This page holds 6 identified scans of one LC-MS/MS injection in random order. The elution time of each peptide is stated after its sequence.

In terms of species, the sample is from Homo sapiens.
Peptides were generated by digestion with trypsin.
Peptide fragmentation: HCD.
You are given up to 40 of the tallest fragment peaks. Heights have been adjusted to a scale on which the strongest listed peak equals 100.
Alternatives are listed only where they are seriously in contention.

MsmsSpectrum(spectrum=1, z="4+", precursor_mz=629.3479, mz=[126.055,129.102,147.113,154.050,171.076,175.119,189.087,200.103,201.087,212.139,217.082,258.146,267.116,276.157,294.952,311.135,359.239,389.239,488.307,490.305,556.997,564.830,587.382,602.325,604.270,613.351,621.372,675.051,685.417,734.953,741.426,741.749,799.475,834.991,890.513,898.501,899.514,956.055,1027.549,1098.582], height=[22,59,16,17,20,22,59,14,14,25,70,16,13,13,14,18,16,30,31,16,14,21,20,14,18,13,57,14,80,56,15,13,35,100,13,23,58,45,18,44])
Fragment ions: 175.119 (y1) | 200.103 (int. AQ) | 201.087 (int. EA) | 212.139 (b2-64) | 258.146 (int. KE) | 359.239 (y3) | 490.305 (y12^3) | 556.997 (y14^3) | 564.830 (y9^2) | 602.325 (y5) | 604.270 (b5) | 613.351 (precursor-64^4) | 621.372 (y10^2) | 685.417 (y11^2) | 734.953 (y12^2) | 799.475 (y13^2) | 834.991 (y14^2) | 890.513 (y15-18^2) | 899.514 (y15^2) | 956.055 (y16^2)
First choice: M[+15.9949]KEAQLEAEVKLLRKENEALR (very strong)
Eluted at 41.8 min

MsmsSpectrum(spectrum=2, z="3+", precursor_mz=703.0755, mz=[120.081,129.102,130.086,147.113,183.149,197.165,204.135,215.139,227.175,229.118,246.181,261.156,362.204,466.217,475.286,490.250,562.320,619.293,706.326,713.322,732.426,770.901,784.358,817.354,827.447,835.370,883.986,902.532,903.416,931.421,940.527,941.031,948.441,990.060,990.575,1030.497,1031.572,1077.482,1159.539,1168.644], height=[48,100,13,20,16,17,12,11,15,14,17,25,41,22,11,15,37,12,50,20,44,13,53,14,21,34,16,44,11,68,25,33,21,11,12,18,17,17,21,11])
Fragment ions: 129.102 (y1-18) | 130.086 (y1-17) | 147.113 (y1) | 204.135 (y2) | 261.156 (y3) | 362.204 (y4) | 475.286 (y5) | 562.320 (y6) | 732.426 (y8) | 770.901 (y15^2) | 827.447 (y16^2) | 883.986 (y17^2) | 902.532 (y10) | 940.527 (y18^2) | 941.031 (y18^2 iso1) | 990.060 (y19^2) | 1031.572 (y11)
First choice: KVLLLKEDHEGLGISITGGK (very strong)
Eluted at 42.9 min

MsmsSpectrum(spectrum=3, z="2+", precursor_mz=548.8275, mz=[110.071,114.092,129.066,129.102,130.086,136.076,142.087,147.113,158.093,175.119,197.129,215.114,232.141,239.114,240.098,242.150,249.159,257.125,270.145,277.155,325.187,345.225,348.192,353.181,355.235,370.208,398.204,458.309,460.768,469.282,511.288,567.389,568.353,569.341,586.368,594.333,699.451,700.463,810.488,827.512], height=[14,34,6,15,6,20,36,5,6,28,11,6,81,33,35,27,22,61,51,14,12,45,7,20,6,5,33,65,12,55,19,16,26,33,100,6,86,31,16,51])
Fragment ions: 114.092 (a1) | 142.087 (b1) | 158.093 (y1-17) | 175.119 (y1) | 215.114 (y2-17) | 232.141 (y2) | 242.150 (a2) | 257.125 (int. QQ) | 270.145 (b2) | 345.225 (y3) | 355.235 (int. IQL) | 370.208 (a3) | 398.204 (b3) | 458.309 (y4) | 511.288 (b4) | 569.341 (y5-17) | 586.368 (y5) | 699.451 (y6) | 810.488 (y7-17) | 827.512 (y7)
First choice: [+42.0106]-VQQIQLLGR (very strong)
Eluted at 51.6 min

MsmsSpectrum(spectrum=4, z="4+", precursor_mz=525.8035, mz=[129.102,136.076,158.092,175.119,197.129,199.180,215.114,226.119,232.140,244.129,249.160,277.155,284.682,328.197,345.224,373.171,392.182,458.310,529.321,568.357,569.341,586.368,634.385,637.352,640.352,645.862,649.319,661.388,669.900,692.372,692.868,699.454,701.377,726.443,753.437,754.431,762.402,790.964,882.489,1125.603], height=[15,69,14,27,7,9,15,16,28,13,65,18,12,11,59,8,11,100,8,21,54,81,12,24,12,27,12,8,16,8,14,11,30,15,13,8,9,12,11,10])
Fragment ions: 136.076 (imm(Y)) | 158.092 (y1-17) | 175.119 (y1) | 215.114 (y2-17) | 232.140 (y2) | 244.129 (int. DK) | 249.160 (a2) | 277.155 (b2) | 328.197 (y3-17) | 345.224 (y3) | 373.171 (int. DKE) | 392.182 (b3) | 458.310 (y4) | 569.341 (y5-17) | 586.368 (y5) | 634.385 (y11^2) | 637.352 (b11^2) | 649.319 (b5) | 661.388 (y12-17^2) | 669.900 (y12^2) | 692.372 (b12-18^2) | 692.868 (b12-17^2) | 699.454 (y6) | 701.377 (b12^2) | 726.443 (y13^2) | 762.402 (b6) | 790.964 (y14^2)
First choice: YLDKELAGRVQQIQLLGR (very strong)
Eluted at 48.4 min

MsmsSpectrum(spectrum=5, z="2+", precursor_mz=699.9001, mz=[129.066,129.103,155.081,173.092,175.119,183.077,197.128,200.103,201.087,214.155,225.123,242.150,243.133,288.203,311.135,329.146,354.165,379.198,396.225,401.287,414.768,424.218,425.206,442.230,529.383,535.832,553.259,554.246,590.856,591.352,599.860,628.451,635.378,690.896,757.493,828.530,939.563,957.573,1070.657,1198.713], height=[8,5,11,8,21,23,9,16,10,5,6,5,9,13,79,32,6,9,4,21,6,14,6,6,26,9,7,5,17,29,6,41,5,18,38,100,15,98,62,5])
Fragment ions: 173.092 (a2) | 175.119 (y1) | 183.077 (b2-18) | 200.103 (int. AQ) | 201.087 (b2) | 214.155 (int. QL-28) | 225.123 (int. LE-18) | 242.150 (int. QL) | 243.133 (int. LE) | 288.203 (y2) | 311.135 (b3-18) | 329.146 (b3) | 401.287 (y3) | 414.768 (y7^2) | 424.218 (b4-18) | 425.206 (b4-17) | 442.230 (b4) | 529.383 (y4) | 535.832 (y9^2) | 553.259 (b5-18) | 554.246 (b5-17) | 590.856 (y10-18^2) | 591.352 (y10-17^2) | 599.860 (y10^2) | 628.451 (y5) | 635.378 (y11^2) | 690.896 (precursor-18^2) | 757.493 (y6) | 828.530 (y7) | 939.563 (y8-18) | 957.573 (y8) | 1070.657 (y9) | 1198.713 (y10)
First choice: EAQLEAEVKLLR (very strong)
Eluted at 44.7 min

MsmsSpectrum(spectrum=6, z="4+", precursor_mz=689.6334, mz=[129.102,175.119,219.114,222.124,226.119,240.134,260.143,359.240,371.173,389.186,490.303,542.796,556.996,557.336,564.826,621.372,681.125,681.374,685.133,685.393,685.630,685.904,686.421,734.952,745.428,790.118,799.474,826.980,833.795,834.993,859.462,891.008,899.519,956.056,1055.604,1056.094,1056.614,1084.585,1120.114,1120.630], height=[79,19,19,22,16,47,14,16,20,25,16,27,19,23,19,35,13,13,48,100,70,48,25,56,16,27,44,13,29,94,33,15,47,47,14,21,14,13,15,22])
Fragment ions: 175.119 (y1) | 240.134 (b2-18) | 260.143 (int. KM) | 359.240 (y3) | 371.173 (b3-18) | 389.186 (b3) | 490.303 (y12^3) | 556.996 (y14^3) | 557.336 (y14^3 iso1) | 564.826 (y9^2) | 621.372 (y10^2) | 685.133 (precursor-18^4) | 734.952 (y12^2) | 799.474 (y13^2) | 834.993 (y14^2) | 859.462 (y7) | 891.008 (y15-17^2) | 899.519 (y15^2) | 956.056 (y16^2) | 1055.604 (y18^2) | 1120.114 (y19^2)
First choice: EKMKEAQLEAEVKLLRKENEALR (very strong)
Eluted at 41.6 min